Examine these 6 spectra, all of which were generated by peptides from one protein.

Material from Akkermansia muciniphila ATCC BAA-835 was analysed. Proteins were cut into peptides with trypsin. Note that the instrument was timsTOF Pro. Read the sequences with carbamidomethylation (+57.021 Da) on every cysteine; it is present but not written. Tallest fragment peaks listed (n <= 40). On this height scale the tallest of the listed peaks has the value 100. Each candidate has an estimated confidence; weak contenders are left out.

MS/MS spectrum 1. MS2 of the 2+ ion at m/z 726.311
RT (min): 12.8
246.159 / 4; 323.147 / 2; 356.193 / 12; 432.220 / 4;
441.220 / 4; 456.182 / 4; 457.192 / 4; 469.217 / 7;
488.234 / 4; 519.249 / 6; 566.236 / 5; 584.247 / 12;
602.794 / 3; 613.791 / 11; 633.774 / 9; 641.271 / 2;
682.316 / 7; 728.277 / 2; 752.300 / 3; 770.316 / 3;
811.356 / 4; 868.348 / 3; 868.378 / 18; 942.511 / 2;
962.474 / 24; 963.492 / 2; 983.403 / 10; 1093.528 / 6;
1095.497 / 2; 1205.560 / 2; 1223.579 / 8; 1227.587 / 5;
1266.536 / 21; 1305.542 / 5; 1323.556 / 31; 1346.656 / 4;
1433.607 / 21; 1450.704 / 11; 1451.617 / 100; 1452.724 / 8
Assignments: y2 = 246.159, y4 = 432.220, b5 = 469.217, y5 = 519.249, b6-H2O = 566.236, b6 = 584.247, y11++ = 633.774, b7 = 641.271, y6 = 682.316, b8-H2O = 752.300, b8 = 770.316, y7 = 811.356, y8 = 868.378, y9 = 983.403, y11 = 1266.536, y12-H2O = 1305.542, y12 = 1323.556, prec = 1451.617
Peptide candidates:
* GAGPWDGEYSGEAR: very strong

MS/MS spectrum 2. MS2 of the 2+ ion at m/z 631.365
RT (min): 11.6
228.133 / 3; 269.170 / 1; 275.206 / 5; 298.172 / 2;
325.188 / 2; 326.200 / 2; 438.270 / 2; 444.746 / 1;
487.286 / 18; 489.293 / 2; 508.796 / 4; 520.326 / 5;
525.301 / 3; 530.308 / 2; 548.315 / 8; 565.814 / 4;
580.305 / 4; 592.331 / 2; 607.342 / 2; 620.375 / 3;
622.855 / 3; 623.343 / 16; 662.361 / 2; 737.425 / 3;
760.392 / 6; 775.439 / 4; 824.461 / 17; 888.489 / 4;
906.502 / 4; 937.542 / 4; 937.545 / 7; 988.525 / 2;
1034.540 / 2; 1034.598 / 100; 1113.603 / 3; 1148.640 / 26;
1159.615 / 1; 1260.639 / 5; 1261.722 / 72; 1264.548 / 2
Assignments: b2 = 228.133, y2 = 275.206, b3 = 325.188, b4 = 438.270, y4 = 487.286, y9-H2O++ = 508.796, b5 = 525.301, int(PLSIH) = 548.315, y10-H2O++ = 565.814, b6-H2O = 620.375, prec-NH3++ = 622.855, y6 = 737.425, b7 = 775.439, y7 = 824.461, y8 = 937.545, y9 = 1034.598, y10 = 1148.640, prec = 1261.722
Peptide candidates:
* INPLSIHPDKK: very strong

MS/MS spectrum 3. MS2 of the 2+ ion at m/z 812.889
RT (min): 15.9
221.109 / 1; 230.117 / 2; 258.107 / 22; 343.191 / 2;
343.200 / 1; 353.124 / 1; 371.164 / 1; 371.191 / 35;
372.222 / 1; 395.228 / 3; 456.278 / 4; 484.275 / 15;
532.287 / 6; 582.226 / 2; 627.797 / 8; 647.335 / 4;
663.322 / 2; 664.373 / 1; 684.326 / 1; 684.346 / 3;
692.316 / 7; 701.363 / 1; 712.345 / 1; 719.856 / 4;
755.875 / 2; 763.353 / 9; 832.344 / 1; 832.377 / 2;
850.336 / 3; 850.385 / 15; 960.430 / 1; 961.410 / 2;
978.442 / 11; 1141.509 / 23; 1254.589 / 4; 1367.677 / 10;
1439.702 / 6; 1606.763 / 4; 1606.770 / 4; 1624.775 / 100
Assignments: b3 = 258.107, b4 = 371.191, y3 = 395.228, a5 = 456.278, b5 = 484.275, y4 = 532.287, y10++ = 627.797, b6 = 647.335, y11++ = 684.346, y5 = 692.316, y12++ = 719.856, y6 = 763.353, y7-H2O = 832.377, y7 = 850.385, y8-H2O = 960.430, y8-NH3 = 961.410, y8 = 978.442, y9 = 1141.509, y10 = 1254.589, y11 = 1367.677, prec = 1624.775
Peptide candidates:
* DAALLYQSACHTFK: very strong

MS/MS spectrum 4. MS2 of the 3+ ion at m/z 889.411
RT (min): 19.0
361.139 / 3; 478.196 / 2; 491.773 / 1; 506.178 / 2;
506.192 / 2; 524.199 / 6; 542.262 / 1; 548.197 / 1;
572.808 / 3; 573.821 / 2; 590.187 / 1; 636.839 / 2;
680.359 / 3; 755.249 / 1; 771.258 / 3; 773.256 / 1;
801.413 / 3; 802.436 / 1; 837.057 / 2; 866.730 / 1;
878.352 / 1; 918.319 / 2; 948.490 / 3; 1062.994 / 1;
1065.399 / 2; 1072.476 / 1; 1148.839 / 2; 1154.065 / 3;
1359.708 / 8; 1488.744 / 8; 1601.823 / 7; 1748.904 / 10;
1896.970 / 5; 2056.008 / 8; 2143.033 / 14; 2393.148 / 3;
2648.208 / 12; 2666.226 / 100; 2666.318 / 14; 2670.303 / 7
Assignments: b4 = 361.139, b5-H2O = 506.192, b5 = 524.199, y10++ = 572.808, y11++ = 636.839, y12++ = 680.359, b7 = 771.258, y14++ = 801.413, b8 = 918.319, y8 = 948.490, b9 = 1065.399, y12 = 1359.708, y13 = 1488.744, y14 = 1601.823, y15 = 1748.904, y17 = 2056.008, y18 = 2143.033, y20 = 2393.148, prec = 2666.226
Peptide candidates:
* ASDSYSCFFLESQPVYRPGQTAR: very strong

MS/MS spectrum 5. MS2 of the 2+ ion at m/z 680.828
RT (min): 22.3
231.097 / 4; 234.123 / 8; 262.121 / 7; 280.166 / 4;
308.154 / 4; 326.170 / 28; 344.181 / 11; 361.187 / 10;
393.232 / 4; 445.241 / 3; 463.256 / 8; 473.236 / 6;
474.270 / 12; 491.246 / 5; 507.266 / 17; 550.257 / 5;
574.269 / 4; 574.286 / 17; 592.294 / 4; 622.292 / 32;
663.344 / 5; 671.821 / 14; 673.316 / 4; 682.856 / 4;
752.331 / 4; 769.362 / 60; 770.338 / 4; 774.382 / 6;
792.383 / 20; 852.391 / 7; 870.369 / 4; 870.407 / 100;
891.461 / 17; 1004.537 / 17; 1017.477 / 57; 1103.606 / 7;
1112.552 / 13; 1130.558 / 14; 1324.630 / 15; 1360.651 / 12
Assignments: b2 = 231.097, b3-H2O = 326.170, b3 = 344.181, a4 = 463.256, b4-H2O = 473.236, b4 = 491.246, y4 = 507.266, b5-H2O = 574.286, b5 = 592.294, y5 = 622.292, prec-H2O++ = 671.821, y6-NH3 = 752.331, y6 = 769.362, y7-H2O = 852.391, y7 = 870.407, y8 = 1017.477, y9-H2O = 1112.552, y9 = 1130.558, prec = 1360.651
Peptide candidates:
* ETLFTFDNAFR: very strong

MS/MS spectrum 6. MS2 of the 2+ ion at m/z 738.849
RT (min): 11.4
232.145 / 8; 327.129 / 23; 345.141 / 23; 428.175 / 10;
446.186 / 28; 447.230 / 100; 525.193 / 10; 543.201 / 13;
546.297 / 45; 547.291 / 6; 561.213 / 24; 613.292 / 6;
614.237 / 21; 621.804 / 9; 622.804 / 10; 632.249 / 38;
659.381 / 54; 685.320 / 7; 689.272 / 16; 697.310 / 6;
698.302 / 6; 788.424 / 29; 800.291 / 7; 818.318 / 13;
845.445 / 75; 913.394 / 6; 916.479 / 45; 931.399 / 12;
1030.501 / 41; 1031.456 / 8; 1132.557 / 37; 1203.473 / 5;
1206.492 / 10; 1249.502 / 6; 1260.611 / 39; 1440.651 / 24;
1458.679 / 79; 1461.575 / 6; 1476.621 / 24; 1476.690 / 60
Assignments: b3-H2O = 327.129, b3 = 345.141, b4-H2O = 428.175, b4 = 446.186, y4 = 447.230, b5-H2O = 543.201, y5 = 546.297, b5 = 561.213, b6-H2O = 614.237, y12-H2O++ = 621.804, b6 = 632.249, y6 = 659.381, b7 = 689.272, y7 = 788.424, b8 = 818.318, y8 = 845.445, b9-H2O = 913.394, y9 = 916.479, b9 = 931.399, y11 = 1132.557, y12 = 1260.611, prec = 1476.690
Peptide candidates:
* DTQTDAGELVSQGR: very strong

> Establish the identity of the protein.
Alpha-2-macroglobulin domain protein (Amuc_1565, B2ULJ9).